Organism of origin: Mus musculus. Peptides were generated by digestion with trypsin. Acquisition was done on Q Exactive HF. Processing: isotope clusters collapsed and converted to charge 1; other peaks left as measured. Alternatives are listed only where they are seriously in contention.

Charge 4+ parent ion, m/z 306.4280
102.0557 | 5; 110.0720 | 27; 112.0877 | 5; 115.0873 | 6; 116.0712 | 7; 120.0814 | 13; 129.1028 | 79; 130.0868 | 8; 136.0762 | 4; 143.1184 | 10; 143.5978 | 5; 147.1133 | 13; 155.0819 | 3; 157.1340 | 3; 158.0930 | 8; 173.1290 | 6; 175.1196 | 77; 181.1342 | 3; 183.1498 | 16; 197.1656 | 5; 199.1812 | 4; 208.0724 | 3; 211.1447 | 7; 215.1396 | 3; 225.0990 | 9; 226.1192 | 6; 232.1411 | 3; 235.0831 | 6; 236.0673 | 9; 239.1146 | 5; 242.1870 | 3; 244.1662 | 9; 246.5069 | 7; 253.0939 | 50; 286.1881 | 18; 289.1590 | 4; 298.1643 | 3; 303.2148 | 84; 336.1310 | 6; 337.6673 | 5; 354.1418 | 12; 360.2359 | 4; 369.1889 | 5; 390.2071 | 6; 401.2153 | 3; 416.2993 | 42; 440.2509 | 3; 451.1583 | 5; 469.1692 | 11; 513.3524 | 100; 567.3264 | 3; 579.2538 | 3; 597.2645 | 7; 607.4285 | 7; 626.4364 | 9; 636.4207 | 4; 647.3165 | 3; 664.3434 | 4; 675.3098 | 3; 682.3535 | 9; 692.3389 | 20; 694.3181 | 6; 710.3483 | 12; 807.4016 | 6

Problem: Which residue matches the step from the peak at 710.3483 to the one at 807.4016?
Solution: A residue mass of 97.0528, that of proline (P), matches the observed gap of 97.0533.

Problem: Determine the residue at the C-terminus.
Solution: It is arginine (R).

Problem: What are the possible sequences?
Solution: DHTDKLPLKR (prob. 99%)

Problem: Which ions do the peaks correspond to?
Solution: 175.1196 (y1+) | 303.2148 (y2+) | 416.2993 (y3+) | 513.3524 (y4+) | 626.4364 (y5+) | 253.0939 (b2+) | 354.1418 (b3+) | 469.1692 (b4+) | 597.2645 (b5+) | 710.3483 (b6+) | 807.4016 (b7+) | 158.0930 (y1-NH3+) | 286.1881 (y2-NH3+) | 143.5978 (y2-NH3++) | 336.1310 (b3-H2O+) | 451.1583 (b4-H2O+) | 579.2538 (b5-H2O+) | 692.3389 (b6-H2O+) | 225.0990 (a2+) | 682.3535 (a6+) | 183.1498 (internal-LP-CO) | 211.1447 (internal-LP) | 239.1146 (internal-HT) | 242.1870 (internal-KL) | 110.0720 (imm H) | 112.0877 (imm R-NH3)